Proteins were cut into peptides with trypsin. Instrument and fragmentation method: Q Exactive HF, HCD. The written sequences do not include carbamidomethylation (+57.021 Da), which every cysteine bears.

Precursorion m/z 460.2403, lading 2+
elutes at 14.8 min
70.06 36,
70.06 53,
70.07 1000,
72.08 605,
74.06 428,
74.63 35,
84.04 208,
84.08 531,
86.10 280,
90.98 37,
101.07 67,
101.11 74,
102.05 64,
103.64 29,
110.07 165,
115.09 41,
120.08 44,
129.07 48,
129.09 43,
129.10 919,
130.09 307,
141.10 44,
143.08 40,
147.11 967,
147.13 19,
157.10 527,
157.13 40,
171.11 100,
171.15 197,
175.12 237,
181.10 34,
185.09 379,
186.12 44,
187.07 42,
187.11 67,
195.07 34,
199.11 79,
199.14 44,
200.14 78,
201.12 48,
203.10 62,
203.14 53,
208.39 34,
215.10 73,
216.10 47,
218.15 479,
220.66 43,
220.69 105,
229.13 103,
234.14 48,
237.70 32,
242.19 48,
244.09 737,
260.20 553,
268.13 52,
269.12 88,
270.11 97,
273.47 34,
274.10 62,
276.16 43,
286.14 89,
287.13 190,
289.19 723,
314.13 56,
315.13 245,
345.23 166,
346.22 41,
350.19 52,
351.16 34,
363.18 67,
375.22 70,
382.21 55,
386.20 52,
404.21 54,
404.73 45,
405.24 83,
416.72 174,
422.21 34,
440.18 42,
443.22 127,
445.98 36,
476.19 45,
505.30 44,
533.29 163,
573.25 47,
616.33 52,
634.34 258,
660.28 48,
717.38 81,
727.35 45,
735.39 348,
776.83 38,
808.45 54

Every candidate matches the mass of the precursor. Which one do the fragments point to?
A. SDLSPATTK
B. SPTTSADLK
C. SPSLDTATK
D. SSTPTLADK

Answer B: SPTTSADLK. The b and y ion matches total 2 for A, 10 for B, 4 for C and 2 for D.

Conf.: confident, 99%
Ion assignments: 147.11 = y1 | 260.20 = y2 | 375.22 = y3 | 533.29 = y5 | 634.34 = y6 | 735.39 = y7 | 416.72 = y8++ | 185.09 = b2 | 286.14 = b3 | 660.28 = b7 | 129.10 = y1-H2O | 130.09 = y1-NH3 | 242.19 = y2-H2O | 616.33 = y6-H2O | 717.38 = y7-H2O | 268.13 = b3-H2O | 157.10 = a2 | 274.10 = internal-SAD | 70.07 = immonium P | 74.06 = immonium T | 84.08 = immonium K-NH3 | 86.10 = immonium L/I | 101.11 = immonium K